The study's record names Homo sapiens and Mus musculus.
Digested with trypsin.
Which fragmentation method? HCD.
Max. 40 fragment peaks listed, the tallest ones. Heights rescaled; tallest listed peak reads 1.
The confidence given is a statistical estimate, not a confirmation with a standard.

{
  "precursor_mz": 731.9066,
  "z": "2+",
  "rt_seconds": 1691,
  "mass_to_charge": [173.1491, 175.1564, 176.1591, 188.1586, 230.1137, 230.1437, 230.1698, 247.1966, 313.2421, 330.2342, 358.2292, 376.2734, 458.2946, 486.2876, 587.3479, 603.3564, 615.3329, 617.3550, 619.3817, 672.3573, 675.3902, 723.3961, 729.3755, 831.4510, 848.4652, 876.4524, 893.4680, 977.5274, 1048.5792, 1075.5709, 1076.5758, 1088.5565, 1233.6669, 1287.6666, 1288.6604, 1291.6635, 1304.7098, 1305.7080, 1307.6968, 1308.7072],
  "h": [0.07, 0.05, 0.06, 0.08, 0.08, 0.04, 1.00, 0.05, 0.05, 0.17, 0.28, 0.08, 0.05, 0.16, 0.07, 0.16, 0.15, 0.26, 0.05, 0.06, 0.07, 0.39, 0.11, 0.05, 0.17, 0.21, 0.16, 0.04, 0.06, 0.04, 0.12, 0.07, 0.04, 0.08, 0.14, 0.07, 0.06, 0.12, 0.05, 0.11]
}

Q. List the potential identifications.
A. {"(+229.16)-QQEGGFK(+229.16)PN": "99%"}

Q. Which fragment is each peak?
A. 230.1137 [y2 +PN]; 977.5274 [y7]; 358.2292 [b1 +(+229.16)-Q]; 486.2876 [b2 +Q]; 615.3329 [b3 +E]; 672.3573 [b4 +G]; 729.3755 [b5 +G]; 876.4524 [b6 +F]; 617.3550 [b7++ +K(+229.16)]; 831.4510 [y6-NH3]; 1088.5565 [y8-NH3]; 330.2342 [a1]; 458.2946 [a2]; 723.3961 [parent-NH3++]; 619.3817 [internal GGFK(+229.16)]; 230.1698 [intact tag]